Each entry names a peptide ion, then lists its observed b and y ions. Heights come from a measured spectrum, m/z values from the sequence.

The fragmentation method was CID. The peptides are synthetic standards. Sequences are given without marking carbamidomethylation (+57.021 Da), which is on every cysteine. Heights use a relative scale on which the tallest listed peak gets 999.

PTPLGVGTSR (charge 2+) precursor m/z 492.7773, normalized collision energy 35
  887.495,14 y9
  810.436,3 b9
  786.447,809 y8
  723.404,3 b8
  689.394,21 y7
  622.356,6 b7
  576.310,137 y6
  565.334,35 b6
  519.289,25 y5
  466.266,16 b5
  444.251,39 y9^2+
  420.220,69 y4
  409.245,47 b4
  393.727,999 y8^2+
  363.199,12 y3
  345.201,2 y7^2+
  296.160,3 b3
  288.659,1 y6^2+
  262.151,3 y2
  260.148,1 y5^2+
  199.108,179 b2
  175.119,6 y1

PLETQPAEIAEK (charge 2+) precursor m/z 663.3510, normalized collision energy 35
  1228.642,44 y11
  1179.589,28 b11
  1115.558,382 y10
  1050.547,27 b10
  986.515,317 y9
  979.509,38 b9
  885.468,139 y8
  866.425,56 b8
  757.409,999 y7
  737.383,9 b7
  614.825,16 y11^2+
  589.319,18 y5
  569.293,315 b5
  558.283,6 y10^2+
  493.761,5 y9^2+
  460.277,86 y4
  443.237,2 y8^2+
  441.234,80 b4
  379.208,3 y7^2+
  347.193,54 y3
  340.187,150 b3
  276.155,18 y2
  211.144,70 b2

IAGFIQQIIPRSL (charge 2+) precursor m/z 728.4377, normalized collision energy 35
  1342.784,1 y12
  1324.774,1 b12
  1271.747,11 y11
  1237.742,2 b11
  1214.726,3 y10
  1081.641,20 b10
  1067.657,42 y9
  984.588,710 b9
  954.573,94 y8
  871.504,229 b8
  826.515,71 y7
  758.420,50 b7
  698.456,61 y6
  671.896,10 y12^2+
  662.890,53 b12^2+
  636.377,11 y11^2+
  630.361,26 b6
  619.374,33 b11^2+
  607.866,3 y10^2+
  585.372,233 y5
  534.332,3 y9^2+
  502.302,23 b5
  477.790,1 y8^2+
  472.288,999 y4
  413.761,2 y7^2+
  389.218,28 b4
  375.235,22 y3
  349.732,1 y6^2+
  242.150,4 b3
  219.134,1 y2

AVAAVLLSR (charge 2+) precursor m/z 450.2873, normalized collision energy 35
  828.530,2 y8
  729.462,999 y7
  725.456,112 b8
  658.425,281 y6
  638.424,484 b7
  587.388,482 y5
  525.340,455 b6
  488.319,837 y4
  414.769,16 y8^2+
  412.255,563 b5
  375.235,560 y3
  365.235,109 y7^2+
  329.716,1 y6^2+
  313.187,330 b4
  294.197,12 y5^2+
  262.151,550 y2
  242.150,199 b3
  175.119,93 y1
  171.113,307 b2

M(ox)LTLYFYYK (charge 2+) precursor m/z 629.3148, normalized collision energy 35
  1111.517,38 b8
  1110.587,20 y8
  997.503,690 y7
  948.454,39 b7
  896.455,328 y6
  785.390,30 b6
  783.371,331 y5
  638.322,20 b5
  620.308,999 y4
  499.255,7 y7^2+
  475.258,29 b4
  473.239,88 y3
  392.189,8 y5^2+
  362.174,91 b3
  310.176,48 y2
  261.127,223 b2

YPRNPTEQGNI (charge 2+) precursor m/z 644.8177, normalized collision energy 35
  1157.533,50 b10
  1125.565,13 y10
  1043.490,231 b9
  1028.512,76 y9
  986.469,475 b8
  872.411,126 y8
  858.410,925 b7
  758.368,332 y7
  729.368,270 b6
  661.315,17 y6
  628.320,345 b5
  579.270,999 b10^2+
  563.286,264 y10^2+
  560.267,94 y5
  531.267,488 b4
  522.249,145 b9^2+
  493.738,206 b8^2+
  431.225,286 y4
  429.709,29 b7^2+
  417.224,170 b3
  365.188,7 b6^2+
  303.166,88 y3
  261.123,19 b2
  246.145,75 y2

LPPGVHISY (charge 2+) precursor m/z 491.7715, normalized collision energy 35
  869.452,39 y8
  801.462,43 b8
  772.399,999 y7
  714.430,89 b7
  675.346,23 y6
  618.325,6 y5
  601.346,51 b6
  519.256,44 y4
  464.287,59 b5
  435.229,755 y8^2+
  401.235,105 b8^2+
  386.703,220 y7^2+
  382.197,18 y3
  365.218,5 b4
  357.719,17 b7^2+
  338.177,1 y6^2+
  308.197,11 b3
  301.176,9 b6^2+
  269.113,81 y2
  260.132,1 y4^2+
  211.144,240 b2
  182.081,47 y1

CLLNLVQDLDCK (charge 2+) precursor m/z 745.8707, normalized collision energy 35
  1344.629,47 b11
  1330.703,4 y11
  1217.620,375 y10
  1184.598,182 b10
  1104.535,566 y9
  1069.571,165 b9
  990.492,278 y8
  956.487,93 b8
  877.408,803 y7
  841.460,105 b7
  778.340,634 y6
  713.401,999 b6
  665.855,23 y11^2+
  650.281,374 y5
  614.333,356 b5
  609.313,57 y10^2+
  552.771,27 y9^2+
  535.254,131 y4
  501.249,132 b4
  439.208,6 y7^2+
  422.170,279 y3
  387.206,290 b3
  307.143,231 y2
  274.122,147 b2

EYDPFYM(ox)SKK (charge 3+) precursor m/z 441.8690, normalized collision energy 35
  1031.487,1 y8
  916.460,1 y7
  819.407,1 y6
  672.339,9 y5
  652.261,10 b5
  597.779,4 y9^2+
  589.247,3 b9^2+
  516.247,516 y8^2+
  509.275,1 y4
  505.193,1 b4
  458.733,999 y7^2+
  410.207,77 y6^2+
  408.140,4 b3
  362.240,36 y3
  336.673,98 y5^2+
  293.113,2 b2
  275.208,115 y2
  255.141,30 y4^2+
  181.624,5 y3^2+
  147.113,9 y1
  138.108,1 y2^2+

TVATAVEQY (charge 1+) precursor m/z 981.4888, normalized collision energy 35
  880.441,5 y8
  800.415,999 b8
  781.373,414 y7
  710.336,299 y6
  672.356,402 b7
  609.288,134 y5
  543.314,417 b6
  538.251,148 y4
  444.245,125 b5
  439.182,61 y3
  373.208,23 b4
  310.140,49 y2
  272.160,1 b3

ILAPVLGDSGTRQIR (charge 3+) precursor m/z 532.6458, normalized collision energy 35
  932.491,1 y8
  866.498,2 b9
  817.464,3 y7
  779.466,6 b8
  741.923,47 y14^2+
  730.432,2 y6
  711.409,33 b14^2+
  685.381,999 y13^2+
  673.410,3 y5
  664.439,1 b7
  649.862,641 y12^2+
  607.418,12 b6
  601.336,20 y11^2+
  590.838,1 b12^2+
  551.802,17 y10^2+
  495.260,42 y9^2+
  494.334,7 b5
  416.262,1 y3
  409.236,27 y7^2+
  395.265,11 b4
  365.720,3 y6^2+
  337.209,4 y5^2+
  298.213,94 b3
  288.203,3 y2
  227.175,161 b2
  175.119,3 y1

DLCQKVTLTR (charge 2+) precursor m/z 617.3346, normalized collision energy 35
  1059.550,25 b9
  1005.551,135 y8
  958.503,48 b8
  845.520,474 y7
  845.419,474 b7
  744.371,284 b6
  717.462,434 y6
  645.302,61 b5
  589.367,702 y5
  559.821,999 y9^2+
  530.279,12 b9^2+
  517.208,72 b4
  503.279,782 y8^2+
  490.298,679 y4
  479.755,1 b8^2+
  423.264,19 y7^2+
  423.213,19 b7^2+
  389.251,285 y3
  389.149,285 b3
  359.235,4 y6^2+
  295.187,1 y5^2+
  276.167,77 y2
  229.118,62 b2
  175.119,13 y1

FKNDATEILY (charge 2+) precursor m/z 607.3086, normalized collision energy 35
  1066.542,6 y9
  1032.536,899 b9
  938.447,52 y8
  919.452,999 b8
  824.404,6 y7
  806.368,245 b7
  709.377,22 y6
  677.325,228 b6
  638.340,82 y5
  576.278,216 b5
  537.292,135 y4
  533.774,7 y9^2+
  516.772,777 b9^2+
  505.241,52 b4
  460.230,240 b8^2+
  408.249,92 y3
  403.688,5 b7^2+
  390.214,26 b3
  339.166,4 b6^2+
  295.165,370 y2
  288.642,1 b5^2+
  276.171,73 b2
  182.081,143 y1